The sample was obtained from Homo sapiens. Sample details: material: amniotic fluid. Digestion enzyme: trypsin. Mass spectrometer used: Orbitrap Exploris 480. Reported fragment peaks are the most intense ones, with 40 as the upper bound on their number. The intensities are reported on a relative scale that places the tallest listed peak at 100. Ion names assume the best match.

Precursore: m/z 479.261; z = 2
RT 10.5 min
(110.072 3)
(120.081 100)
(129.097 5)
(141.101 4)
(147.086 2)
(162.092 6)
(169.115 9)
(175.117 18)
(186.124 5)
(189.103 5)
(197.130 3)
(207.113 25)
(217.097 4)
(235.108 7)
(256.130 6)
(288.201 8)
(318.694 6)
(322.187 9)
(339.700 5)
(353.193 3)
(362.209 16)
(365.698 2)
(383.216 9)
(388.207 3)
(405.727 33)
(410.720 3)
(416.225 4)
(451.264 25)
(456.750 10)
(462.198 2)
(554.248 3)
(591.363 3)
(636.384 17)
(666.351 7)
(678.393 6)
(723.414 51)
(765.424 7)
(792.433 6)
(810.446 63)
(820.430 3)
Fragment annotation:
| m/z | ion |
|---|---|
| 175.117 | y1 +R |
| 288.201 | y2 +L |
| 451.264 | y3 +Y |
| 636.384 | y4 +K[Carbamidomethyl] |
| 318.694 | y4++ |
| 723.414 | y5 +S |
| 362.209 | y5++ |
| 810.446 | y6 +S |
| 405.727 | y6++ |
| 235.108 | b2 +FS |
| 792.433 | y6-H2O |
| 217.097 | b2-H2O |
| 207.113 | a2 |
| 120.081 | imm(F) |
Possible peptides:
- FSSK[Carbamidomethyl]YLR | 90%
Modified residues: carbamidomethylation on K4 | Intensity explained: 75% | Cleavages seen: 6 of 6 | Protein match: Apolipoprotein B-100 (APOB, P04114) | Position in protein: 2830-2836 | Organism: Homo sapiens | Order taken from the database: none